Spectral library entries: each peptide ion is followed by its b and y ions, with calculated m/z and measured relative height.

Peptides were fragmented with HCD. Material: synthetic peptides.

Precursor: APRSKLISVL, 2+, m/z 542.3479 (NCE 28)
132.102	8	y1
169.097	2	b2
231.170	22	y2
318.202	15	y3
325.198	2	b3
327.208	4	b6(2+)
383.750	25	b7(2+)
427.266	30	b8(2+)
431.286	3	y4
476.801	100	b9(2+)
506.829	3	y9(2+)
540.325	10	b5
653.409	24	b6
766.493	68	b7
952.594	3	b9

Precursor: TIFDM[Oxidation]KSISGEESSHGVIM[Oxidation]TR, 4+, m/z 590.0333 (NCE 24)
175.119	1	y1
215.139	12	b2
362.207	1	b3
415.221	1	y7(2+)
420.202	1	b7(2+)
469.217	1	y13(3+)
476.744	1	b8(2+)
477.234	1	b4
502.253	1	y9(2+)
520.260	1	b9(2+)
536.286	1	y4
566.774	2	y10(2+)
578.621	1	y16(3+)
627.633	5	y17(3+)
659.806	4	y12(2+)
665.975	8	y18(3+)
692.376	2	y6
703.322	12	y13(2+)
714.998	100	y19(3+)
752.365	1	b6
752.693	2	y20(3+)
759.865	3	y14(2+)
803.380	3	y15(2+)
839.397	1	b7
867.428	2	y16(2+)
952.481	1	b8

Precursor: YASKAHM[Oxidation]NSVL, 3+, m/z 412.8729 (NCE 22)
132.102	84	y1
231.170	3	y2
235.108	19	b2
322.140	2	b3
403.187	2	b7(2+)
460.208	15	b8(2+)
501.755	2	y9(2+)
503.724	100	b9(2+)
537.274	3	y10(2+)
553.258	56	b10(2+)
658.331	3	b6
1006.441	1	b9

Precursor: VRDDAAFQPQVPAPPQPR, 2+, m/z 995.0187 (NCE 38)
175.119	22	y1
256.177	9	b2
272.172	31	y2
371.204	20	b3
486.231	81	b4
497.283	7	y4
557.268	6	b5
594.336	43	y5
628.305	7	b6
762.426	85	y7
775.373	21	b7
903.432	48	b8
1086.605	100	y10
1128.543	19	b10
1214.664	10	y11
1227.612	29	b11
1361.732	11	y12
1395.702	22	b13
1503.807	38	y14

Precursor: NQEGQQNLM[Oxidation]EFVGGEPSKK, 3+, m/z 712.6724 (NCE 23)
147.113	2	y1
243.109	40	b2
351.693	2	y7(2+)
362.240	1	y3
372.151	15	b3
401.227	5	y8(2+)
429.173	2	b4
459.293	8	y4
474.761	2	y9(2+)
539.282	2	y10(2+)
557.231	5	b5
612.800	4	y11(2+)
645.357	3	y6
669.342	6	y12(2+)
685.290	3	b6
702.378	24	y7
726.364	11	y13(2+)
790.393	16	y14(2+)
799.333	3	b7
801.446	11	y8
854.422	6	y15(2+)
882.933	70	y16(2+)
912.417	3	b8
947.454	100	y17(2+)
948.515	4	y9
1077.557	5	y10
1188.495	4	b10
1224.593	2	y11
1335.563	1	b11

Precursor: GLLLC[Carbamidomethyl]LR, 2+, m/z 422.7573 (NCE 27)
171.113	24	b2
175.119	6	y1
281.163	2	y4(2+)
284.197	16	b3
288.203	5	y2
337.705	11	y5(2+)
394.247	1	y6(2+)
397.281	1	b4
448.234	64	y3
557.312	1	b5
561.318	100	y4
674.402	87	y5

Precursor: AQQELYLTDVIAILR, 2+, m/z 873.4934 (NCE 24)
175.119	7	y1
200.103	18	b2
288.203	16	y2
328.162	17	b3
401.287	9	y3
457.204	25	b4
472.324	17	y4
570.288	23	b5
585.408	10	y5
645.395	2	y11(2+)
684.477	7	y6
709.916	1	y12(2+)
733.352	17	b6
773.946	13	y13(2+)
799.504	20	y7
837.975	1	y14(2+)
846.436	11	b7
900.551	52	y8
947.483	4	b8
1013.635	59	y9
1062.510	1	b9
1161.579	5	b10
1176.699	100	y10
1274.663	2	b11
1289.783	28	y11
1345.700	2	b12
1418.825	17	y12
1546.884	8	y13

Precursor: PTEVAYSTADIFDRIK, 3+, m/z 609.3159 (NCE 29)
147.113	17	y1
199.108	58	b2
208.653	14	y3(2+)
260.197	5	y2
328.150	42	b3
339.700	12	y5(2+)
396.242	28	y6(2+)
416.298	25	y3
427.219	30	b4
453.756	16	y7(2+)
489.274	17	y8(2+)
498.256	36	b5
531.325	23	y4
539.798	14	y9(2+)
583.314	27	y10(2+)
661.319	27	b6
664.846	40	y11(2+)
678.393	81	y5
700.364	79	y12(2+)
748.351	7	b7
749.899	56	y13(2+)
783.875	4	b14(2+)
791.477	27	y6
814.420	100	y14(2+)
840.417	2	b15(2+)
849.399	3	b8
864.944	96	y15(2+)
906.504	43	y7
920.436	2	b9
977.541	19	y8
1035.463	19	b10
1078.589	11	y9
1165.621	18	y10
1328.684	6	y11
1399.722	6	y12

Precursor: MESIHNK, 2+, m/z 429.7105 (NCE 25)
147.113	13	y1
261.090	40	b2
261.156	17	y2
299.669	4	y5(2+)
348.122	7	b3
364.190	6	y6(2+)
398.215	27	y3
511.299	9	y4
598.331	100	y5
712.308	2	b6
727.373	64	y6

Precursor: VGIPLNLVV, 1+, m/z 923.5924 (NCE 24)
217.155	1	y2
270.181	1	b3
367.234	3	b4
444.282	1	y4
480.318	7	b5
594.361	21	b6
654.419	100	y6
707.445	53	b7
767.503	5	y7
806.513	61	b8
824.524	1	y8